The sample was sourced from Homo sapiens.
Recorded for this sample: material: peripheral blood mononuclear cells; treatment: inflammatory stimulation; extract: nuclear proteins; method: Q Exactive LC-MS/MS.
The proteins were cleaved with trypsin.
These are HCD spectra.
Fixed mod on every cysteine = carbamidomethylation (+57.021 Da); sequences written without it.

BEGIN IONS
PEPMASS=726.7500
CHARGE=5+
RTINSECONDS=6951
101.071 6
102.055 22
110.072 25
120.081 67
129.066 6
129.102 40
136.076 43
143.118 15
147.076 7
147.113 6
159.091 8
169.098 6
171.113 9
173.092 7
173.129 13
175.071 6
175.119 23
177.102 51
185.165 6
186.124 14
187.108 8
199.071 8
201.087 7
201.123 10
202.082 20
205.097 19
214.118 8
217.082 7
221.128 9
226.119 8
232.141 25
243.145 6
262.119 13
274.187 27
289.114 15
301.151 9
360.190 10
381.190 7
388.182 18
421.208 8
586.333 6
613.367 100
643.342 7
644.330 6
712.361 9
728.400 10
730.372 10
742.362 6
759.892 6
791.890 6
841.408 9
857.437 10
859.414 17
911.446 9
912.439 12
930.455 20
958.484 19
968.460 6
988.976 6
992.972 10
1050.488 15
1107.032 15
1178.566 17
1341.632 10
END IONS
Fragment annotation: 613.367 is y5 | 136.076 is immonium Y | 274.187 is y2 | 110.072 is immonium H | 175.119 is y1 | 102.055 is immonium E | 930.455 is b9 | 958.484 is y8 | 859.414 is b8 | 1178.566 is y10 | 143.118 is LG-CO internal | 1050.488 is y18^2+ | 1107.032 is y19^2+ | 912.439 is b9-H2O | 992.972 is y17^2+ | 728.400 is y6 | 1341.632 is y11 | 730.372 is b7 | 857.437 is y7 | 712.361 is b7-H2O | 171.113 is LG internal | 841.408 is b8-H2O | 911.446 is y16^2+ | 199.071 is SE-H2O internal | 226.119 is b2-NH3 | 421.208 is b8-H2O^2+ | 187.108 is VS internal | 173.092 is EA-CO internal | 217.082 is SE internal | 201.087 is EA internal | 147.076 is SS-CO internal | 643.342 is b6 | 243.145 is b2 | 169.098 is VS-H2O internal | 175.071 is SS internal
Possible identities:
#1 NKETLGSEAVSSN(+0.98)VIDYGHASKYGYTEDPLEVR (probable)
#2 NKETLGSEAVSSNVIDYGHASKYGYTEDPLEVR at M+1 (outside chance)
A deamidated peptide is hard to tell from a heavier isotope of the unmodified one.
Calculated monoisotopic mass: 3628.7169 Da
Matched intensity: 56%
Protein match: Zinc finger protein 638 (ZNF638, Q14966)
Location: 195-227
Neutral mass: 3628.714 Da
Order not fixed by the main ion series: N1-K2, E3-G6, V10-V14, G18-K22, G24-Y25, P29-E31